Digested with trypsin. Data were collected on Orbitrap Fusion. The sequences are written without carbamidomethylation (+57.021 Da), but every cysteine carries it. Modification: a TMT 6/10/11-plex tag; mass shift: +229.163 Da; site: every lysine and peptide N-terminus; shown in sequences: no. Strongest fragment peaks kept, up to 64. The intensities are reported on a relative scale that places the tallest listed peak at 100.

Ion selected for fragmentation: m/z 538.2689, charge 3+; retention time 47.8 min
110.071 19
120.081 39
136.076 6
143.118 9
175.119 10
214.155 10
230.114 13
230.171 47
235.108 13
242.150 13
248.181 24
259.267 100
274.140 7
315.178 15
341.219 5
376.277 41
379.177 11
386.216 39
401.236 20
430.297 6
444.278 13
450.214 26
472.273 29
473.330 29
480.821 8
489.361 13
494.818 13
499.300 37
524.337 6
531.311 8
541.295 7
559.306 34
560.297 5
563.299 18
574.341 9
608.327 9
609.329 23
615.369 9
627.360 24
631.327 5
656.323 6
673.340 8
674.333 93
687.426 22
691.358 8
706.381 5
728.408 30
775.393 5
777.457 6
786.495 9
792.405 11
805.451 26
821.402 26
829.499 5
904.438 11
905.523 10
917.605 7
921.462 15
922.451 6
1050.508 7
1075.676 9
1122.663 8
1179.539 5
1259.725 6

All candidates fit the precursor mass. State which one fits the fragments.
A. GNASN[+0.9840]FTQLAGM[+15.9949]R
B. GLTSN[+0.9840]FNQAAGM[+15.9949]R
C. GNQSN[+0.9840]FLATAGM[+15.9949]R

GNASN[+0.9840]FTQLAGM[+15.9949]R (A). Totals of matched b and y ions: 13 for A, 3 for B and 4 for C.

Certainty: 99%
Peak identities:
mz,ion
674.333,b5
230.171,tag ion
120.081,immonium F
386.216,y4-CH4SO
499.300,y5-CH4SO
559.306,b4
728.408,y7-CH4SO
472.273,b3
821.402,b6
450.214,y4
627.360,y6-CH4SO
401.236,b2
563.299,y5
921.462,y8-H2O
315.178,y3-CH4SO
242.150,LAG internal
444.278,a3
904.438,b7-H2O
379.177,y3
792.405,y7
175.119,y1
691.358,y6
531.311,a4
1050.508,b8
541.295,b4-H2O
922.451,b7
656.323,b5-H2O